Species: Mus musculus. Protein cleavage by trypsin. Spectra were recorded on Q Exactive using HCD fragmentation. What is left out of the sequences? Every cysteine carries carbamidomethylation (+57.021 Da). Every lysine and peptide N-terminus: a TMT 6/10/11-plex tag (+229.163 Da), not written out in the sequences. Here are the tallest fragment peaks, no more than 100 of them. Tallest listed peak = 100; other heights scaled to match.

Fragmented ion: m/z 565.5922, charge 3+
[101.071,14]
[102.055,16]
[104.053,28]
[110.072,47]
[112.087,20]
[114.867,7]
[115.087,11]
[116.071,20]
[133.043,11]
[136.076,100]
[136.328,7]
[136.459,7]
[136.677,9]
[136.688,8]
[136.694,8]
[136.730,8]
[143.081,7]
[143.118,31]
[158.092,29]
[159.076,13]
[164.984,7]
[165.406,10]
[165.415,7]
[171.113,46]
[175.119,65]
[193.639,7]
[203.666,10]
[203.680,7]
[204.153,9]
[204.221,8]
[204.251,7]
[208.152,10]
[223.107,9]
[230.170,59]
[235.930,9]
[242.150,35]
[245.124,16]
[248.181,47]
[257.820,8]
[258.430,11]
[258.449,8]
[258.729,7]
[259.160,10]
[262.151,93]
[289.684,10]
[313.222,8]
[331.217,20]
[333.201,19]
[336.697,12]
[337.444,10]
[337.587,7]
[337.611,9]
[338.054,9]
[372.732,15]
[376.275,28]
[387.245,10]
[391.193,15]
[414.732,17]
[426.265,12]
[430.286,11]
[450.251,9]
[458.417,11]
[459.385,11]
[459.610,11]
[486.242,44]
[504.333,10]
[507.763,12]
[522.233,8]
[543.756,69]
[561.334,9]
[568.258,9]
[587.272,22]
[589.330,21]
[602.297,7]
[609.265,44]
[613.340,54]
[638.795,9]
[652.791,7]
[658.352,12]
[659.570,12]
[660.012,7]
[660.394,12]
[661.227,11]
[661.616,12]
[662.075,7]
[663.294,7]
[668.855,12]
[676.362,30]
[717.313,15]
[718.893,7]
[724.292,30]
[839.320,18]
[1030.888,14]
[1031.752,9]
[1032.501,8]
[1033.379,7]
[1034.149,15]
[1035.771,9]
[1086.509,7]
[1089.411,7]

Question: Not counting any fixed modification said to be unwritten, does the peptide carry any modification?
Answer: No, none to report.

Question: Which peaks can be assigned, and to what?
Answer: {"175.119": "y1 +R", "262.151": "y2 +S", "391.193": "y3 +E", "522.233": "y4 +M", "609.265": "y5 +S", "724.292": "y6 +D", "839.320": "y7 +D", "1089.411": "y9 +SY", "193.639": "b1^2+ +R", "486.242": "b6^2+", "1086.509": "b7 +D", "543.756": "b7^2+", "587.272": "b8^2+ +S", "652.791": "b9^2+ +M", "717.313": "b10^2+ +E", "158.092": "y1-NH3", "245.124": "y2-NH3", "426.265": "b2-NH3", "589.330": "b3-NH3", "676.362": "b4-NH3", "102.055": "immonium E", "104.053": "immonium M", "112.087": "immonium R-NH3", "136.076": "immonium Y", "230.170": "whole tag"}

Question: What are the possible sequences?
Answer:
1) RGYSYDDSMESR (99%)